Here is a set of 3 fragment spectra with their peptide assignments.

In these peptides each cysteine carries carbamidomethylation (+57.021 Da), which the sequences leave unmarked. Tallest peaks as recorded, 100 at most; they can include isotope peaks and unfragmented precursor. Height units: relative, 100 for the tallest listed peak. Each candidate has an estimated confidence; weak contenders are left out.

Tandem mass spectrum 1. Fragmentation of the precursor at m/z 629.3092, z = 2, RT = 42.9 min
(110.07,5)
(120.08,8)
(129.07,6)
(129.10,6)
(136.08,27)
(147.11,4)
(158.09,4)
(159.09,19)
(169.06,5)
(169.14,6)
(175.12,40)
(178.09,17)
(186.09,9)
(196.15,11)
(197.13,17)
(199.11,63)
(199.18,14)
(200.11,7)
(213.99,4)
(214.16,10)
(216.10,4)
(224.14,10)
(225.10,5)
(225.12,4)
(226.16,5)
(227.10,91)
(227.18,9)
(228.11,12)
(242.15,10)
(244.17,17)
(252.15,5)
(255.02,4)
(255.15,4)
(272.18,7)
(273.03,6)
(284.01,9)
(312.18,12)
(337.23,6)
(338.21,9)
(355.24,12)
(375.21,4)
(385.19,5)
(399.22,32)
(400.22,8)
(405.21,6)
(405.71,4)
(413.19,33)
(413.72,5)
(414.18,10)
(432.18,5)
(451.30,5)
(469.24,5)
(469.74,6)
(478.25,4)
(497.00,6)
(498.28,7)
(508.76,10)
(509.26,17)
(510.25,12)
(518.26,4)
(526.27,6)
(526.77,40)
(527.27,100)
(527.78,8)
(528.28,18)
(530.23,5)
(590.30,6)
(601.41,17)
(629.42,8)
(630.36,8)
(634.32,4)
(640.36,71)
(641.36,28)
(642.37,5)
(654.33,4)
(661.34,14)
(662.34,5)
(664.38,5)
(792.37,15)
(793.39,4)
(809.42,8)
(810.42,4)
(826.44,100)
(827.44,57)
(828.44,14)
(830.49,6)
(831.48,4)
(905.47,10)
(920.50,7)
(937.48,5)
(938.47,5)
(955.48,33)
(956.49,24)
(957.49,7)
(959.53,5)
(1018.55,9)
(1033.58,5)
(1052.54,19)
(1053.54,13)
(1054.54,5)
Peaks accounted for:
y1 +R: 175.12
y2 +H: 312.18
y3 +S: 399.22
y4 +Q: 527.27
y5 +L: 640.36
y6 +W: 826.44
y6²⁺: 413.72
y7 +E: 955.48
y7²⁺: 478.25
y8 +P: 1052.54
y8²⁺: 526.77
b3 +[Acetyl]-YPE: 432.18
y1-NH3: 158.09
y4-H2O: 509.26
y4-NH3: 510.25
y6-NH3: 809.42
y6-NH3²⁺: 405.21
y7-H2O: 937.48
y7-H2O²⁺: 469.24
y8-NH3²⁺: 518.26
a1: 178.09
internal PE-CO: 199.11
internal LQ-CO: 214.16
internal QS: 216.10
internal SH: 225.10
internal PE: 227.10
internal LQ: 242.15
internal PEW: 413.19
internal PEWL: 526.27
internal PEWLQ: 654.33
imm H: 110.07
imm Y: 136.08
imm W: 159.09
internal PE-CO M+1: 200.11
internal PE M+1: 228.11
y3 M+1: 400.22
y6-NH3²⁺ M+1: 405.71
y7-H2O²⁺ M+1: 469.74
y4 M+1: 528.28
y5 M+1: 641.36
y5 M+2: 642.37
y6-NH3 M+1: 810.42
y6 M+1: 827.44
y6 M+2: 828.44
y7 M+1: 956.49
y7 M+2: 957.49
y8 M+1: 1053.54
y8 M+2: 1054.54
Interpretation: [Acetyl]-YPEWLQSHR, confident
Elemental formula: C58H80N16O16; Bond coverage: 8 of 8; Taxon: Homo sapiens

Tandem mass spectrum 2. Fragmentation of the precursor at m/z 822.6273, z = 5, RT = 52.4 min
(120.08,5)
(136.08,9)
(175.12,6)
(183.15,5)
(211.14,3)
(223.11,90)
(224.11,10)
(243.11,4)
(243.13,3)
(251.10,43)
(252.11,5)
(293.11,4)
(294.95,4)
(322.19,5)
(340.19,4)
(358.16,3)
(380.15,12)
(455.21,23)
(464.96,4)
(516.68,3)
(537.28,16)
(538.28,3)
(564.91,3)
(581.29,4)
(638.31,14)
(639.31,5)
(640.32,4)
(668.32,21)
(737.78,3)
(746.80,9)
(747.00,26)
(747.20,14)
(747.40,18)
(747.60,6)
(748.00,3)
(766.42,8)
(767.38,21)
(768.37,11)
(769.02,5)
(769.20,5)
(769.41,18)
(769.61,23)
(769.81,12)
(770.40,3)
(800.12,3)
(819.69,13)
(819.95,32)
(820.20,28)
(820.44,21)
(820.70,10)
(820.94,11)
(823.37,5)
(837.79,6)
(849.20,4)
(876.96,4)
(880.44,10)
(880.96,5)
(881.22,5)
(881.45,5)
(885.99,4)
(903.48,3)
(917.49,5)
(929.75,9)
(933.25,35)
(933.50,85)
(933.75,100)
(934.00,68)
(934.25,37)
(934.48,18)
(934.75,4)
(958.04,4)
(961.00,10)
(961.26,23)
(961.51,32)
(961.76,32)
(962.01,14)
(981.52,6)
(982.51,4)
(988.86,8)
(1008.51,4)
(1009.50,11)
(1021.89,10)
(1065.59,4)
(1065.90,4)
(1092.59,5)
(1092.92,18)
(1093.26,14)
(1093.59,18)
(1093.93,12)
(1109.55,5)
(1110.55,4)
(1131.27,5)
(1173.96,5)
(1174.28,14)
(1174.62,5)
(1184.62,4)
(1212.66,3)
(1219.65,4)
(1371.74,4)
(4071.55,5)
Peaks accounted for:
y1 +R: 175.12
y2 +F: 322.19
y5 +GAS: 537.28
y6 +M: 668.32
y7 +V: 767.38
y9 +TI: 981.52
y22³⁺: 903.48
y28³⁺: 1092.59
y30³⁺ +ED: 1173.96
y32⁵⁺ +PL: 746.80
b2 +SY: 251.10
b3 +E: 380.15
b23³⁺: 917.49
a2: 223.11
internal EPL: 340.19
internal PLED: 455.21
imm F: 120.08
imm Y: 136.08
a2 M+1: 224.11
b2 M+1: 252.11
y32⁵⁺ M+1: 747.00
y32⁵⁺ M+2: 747.20
y32⁵⁺ M+3: 747.40
y28³⁺ M+1: 1092.92
y30³⁺ M+1: 1174.28
y30³⁺ M+2: 1174.62
Interpretation: SYEPLEDPGVKSVTKIYNYYKKFSYKTIVMGASFR, fairly confident
Elemental formula: C192H290N44O54S; Bond coverage: 12 of 34; Taxon: Homo sapiens

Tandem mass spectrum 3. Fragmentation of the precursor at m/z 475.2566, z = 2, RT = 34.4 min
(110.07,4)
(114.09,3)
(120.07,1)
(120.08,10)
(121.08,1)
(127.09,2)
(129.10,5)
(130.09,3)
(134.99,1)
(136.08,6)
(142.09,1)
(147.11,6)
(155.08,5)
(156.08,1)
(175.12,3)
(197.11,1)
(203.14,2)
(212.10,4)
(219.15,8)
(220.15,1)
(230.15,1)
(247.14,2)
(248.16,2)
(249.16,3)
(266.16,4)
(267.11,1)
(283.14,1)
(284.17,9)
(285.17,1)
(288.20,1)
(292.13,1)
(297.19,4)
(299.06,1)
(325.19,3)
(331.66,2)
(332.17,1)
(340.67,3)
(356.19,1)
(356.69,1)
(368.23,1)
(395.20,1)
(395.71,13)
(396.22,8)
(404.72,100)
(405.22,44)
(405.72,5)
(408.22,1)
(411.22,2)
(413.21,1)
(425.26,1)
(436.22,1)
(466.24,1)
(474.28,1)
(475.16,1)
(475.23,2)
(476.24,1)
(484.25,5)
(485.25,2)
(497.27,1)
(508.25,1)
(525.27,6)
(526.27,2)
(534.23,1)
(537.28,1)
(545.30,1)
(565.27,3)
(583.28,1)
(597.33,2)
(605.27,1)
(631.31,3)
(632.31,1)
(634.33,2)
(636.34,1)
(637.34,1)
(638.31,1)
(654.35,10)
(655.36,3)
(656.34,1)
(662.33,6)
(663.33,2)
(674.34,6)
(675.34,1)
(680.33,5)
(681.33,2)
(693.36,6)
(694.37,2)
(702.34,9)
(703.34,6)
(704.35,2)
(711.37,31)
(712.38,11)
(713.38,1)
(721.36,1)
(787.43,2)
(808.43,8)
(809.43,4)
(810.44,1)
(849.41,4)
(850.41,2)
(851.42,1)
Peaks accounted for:
y1 +K: 147.11
y2 +H: 284.17
y3 +E: 413.21
y4 +A: 484.25
y5 +L: 597.33
y6 +G: 654.35
y7 +G: 711.37
y7²⁺: 356.19
y8 +P: 808.43
y8²⁺: 404.72
b1 +[Acetyl]-V: 142.09
y1-H2O: 129.10
y1-NH3: 130.09
y2-H2O: 266.16
y3-H2O: 395.20
y4-H2O: 466.24
y6-H2O: 636.34
y7-H2O: 693.36
y8-H2O²⁺: 395.71
a1: 114.09
internal PG-CO: 127.09
internal PG: 155.08
internal PGG: 212.10
internal EH: 267.11
internal PGGL: 325.19
internal PGGLAE: 525.27
imm H: 110.07
y2 M+1: 285.17
y8-H2O²⁺ M+1: 396.22
y8²⁺ M+1: 405.22
y8²⁺ M+2: 405.72
y4 M+1: 485.25
internal PGGLAE M+1: 526.27
y6-H2O M+1: 637.34
y6 M+1: 655.36
y7-H2O M+1: 694.37
y7 M+1: 712.38
y7 M+2: 713.38
y8 M+1: 809.43
y8 M+2: 810.44
Interpretation: [Acetyl]-VPGGLAEHK, confident
Elemental formula: C42H68N12O13; Bond coverage: 8 of 8; Taxon: Homo sapiens

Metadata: Taxonomy: Homo sapiens. For digestion, trypsin was used. Fragmentation technique: HCD.